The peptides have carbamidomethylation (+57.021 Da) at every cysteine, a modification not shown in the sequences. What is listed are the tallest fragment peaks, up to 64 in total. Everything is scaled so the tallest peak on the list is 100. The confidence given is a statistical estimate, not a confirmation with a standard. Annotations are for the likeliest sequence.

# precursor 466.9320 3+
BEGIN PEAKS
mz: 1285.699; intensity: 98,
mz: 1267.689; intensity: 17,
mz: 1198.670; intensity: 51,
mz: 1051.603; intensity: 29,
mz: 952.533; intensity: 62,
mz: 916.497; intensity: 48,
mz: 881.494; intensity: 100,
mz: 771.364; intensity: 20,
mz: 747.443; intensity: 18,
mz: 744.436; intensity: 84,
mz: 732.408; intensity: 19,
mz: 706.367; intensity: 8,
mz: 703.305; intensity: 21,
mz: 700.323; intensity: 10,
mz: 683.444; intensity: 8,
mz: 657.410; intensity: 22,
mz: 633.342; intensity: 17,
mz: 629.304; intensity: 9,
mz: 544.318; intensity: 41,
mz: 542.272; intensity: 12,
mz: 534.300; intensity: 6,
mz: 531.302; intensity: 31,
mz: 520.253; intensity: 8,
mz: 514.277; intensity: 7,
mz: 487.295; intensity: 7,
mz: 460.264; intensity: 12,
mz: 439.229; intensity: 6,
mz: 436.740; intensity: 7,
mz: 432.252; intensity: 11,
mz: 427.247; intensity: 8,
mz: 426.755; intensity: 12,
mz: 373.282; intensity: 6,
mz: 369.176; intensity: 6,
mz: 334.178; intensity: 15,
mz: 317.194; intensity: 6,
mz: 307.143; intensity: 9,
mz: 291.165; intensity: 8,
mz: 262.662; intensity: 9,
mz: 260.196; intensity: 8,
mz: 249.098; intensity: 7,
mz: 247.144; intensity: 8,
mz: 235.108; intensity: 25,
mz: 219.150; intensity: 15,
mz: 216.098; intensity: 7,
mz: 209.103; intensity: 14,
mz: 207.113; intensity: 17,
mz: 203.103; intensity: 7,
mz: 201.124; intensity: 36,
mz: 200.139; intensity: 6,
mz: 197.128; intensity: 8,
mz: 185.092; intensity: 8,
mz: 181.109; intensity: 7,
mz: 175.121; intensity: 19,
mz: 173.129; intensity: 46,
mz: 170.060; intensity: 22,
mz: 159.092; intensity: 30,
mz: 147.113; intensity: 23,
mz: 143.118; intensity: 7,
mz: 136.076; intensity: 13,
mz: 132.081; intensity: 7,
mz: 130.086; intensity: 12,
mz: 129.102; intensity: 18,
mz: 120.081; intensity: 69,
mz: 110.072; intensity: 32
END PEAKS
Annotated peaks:
* 110.072 = Imm-H
* 120.081 = Imm-F
* 173.129 = a2
* 175.121 = y1
* 181.109 = int(AH-CO)
* 201.124 = b2
* 207.113 = int(SF-CO)
* 209.103 = int(AH)
* 219.150 = int(FV-CO)
* 235.108 = int(SF)
* 247.144 = int(FV)
* 317.194 = y3
* 334.178 = int(SFV)
* 432.252 = y9-H2O(2+)
* 487.295 = y5
* 544.318 = y6
* 657.410 = y7
* 744.436 = y8
* 881.494 = y9
* 952.533 = y10
* 1051.603 = y11
* 1198.670 = y12
* 1267.689 = y13-H2O
* 1285.699 = y13
Leading candidate: ISFVAHSLGGLAAR 99%
PTMs: none
Formula: C63H103N19O17
Calculated mass: 1397.7779 Da
Precursor error: -2.7 ppm
Bond coverage: 11 of 13
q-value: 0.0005

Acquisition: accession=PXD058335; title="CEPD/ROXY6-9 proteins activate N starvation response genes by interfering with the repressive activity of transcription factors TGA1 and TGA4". Sampled organism(s): Arabidopsis thaliana. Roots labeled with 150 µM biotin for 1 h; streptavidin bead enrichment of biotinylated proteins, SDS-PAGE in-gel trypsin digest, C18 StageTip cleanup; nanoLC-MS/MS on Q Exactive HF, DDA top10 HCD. Recorded for this sample: strain: Col-0; material: root; treatment: biotin 150 µM, 1 h; extract: streptavidin pull-down of biotinylated proteins. The peptides result from digestion with trypsin. The measurements were made on Q Exactive HF. Charge deconvolution was applied to those fragments whose charge was readable.